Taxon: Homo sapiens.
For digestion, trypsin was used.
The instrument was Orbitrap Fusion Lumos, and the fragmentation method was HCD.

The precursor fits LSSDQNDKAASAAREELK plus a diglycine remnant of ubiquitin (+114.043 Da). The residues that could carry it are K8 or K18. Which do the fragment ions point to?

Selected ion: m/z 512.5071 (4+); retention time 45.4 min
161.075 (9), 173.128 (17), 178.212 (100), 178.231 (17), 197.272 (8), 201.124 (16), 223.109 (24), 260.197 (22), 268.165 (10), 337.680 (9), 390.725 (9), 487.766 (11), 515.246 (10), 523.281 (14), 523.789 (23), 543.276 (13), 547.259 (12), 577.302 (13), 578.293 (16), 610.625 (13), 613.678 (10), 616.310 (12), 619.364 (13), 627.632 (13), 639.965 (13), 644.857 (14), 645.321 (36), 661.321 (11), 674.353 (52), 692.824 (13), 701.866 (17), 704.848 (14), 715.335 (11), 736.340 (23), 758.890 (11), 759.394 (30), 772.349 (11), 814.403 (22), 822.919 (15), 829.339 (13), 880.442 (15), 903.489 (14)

Judged by y2 at 260.197, y10++ at 523.281 and y8 at 903.489, the fit is to K8 and not to K18. K8 is the site: LSSDQNDK[GG]AASAAREELK.

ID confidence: 0.99
Annotation: 173.128 a2, 201.124 b2, 260.197 y2, 487.766 y9++, 523.281 y10++, 616.310 y16+++, 645.321 y17+++, 701.866 y12++, 758.890 y13++, 814.403 y14-NH3++, 822.919 y14++, 880.442 y15++, 903.489 y8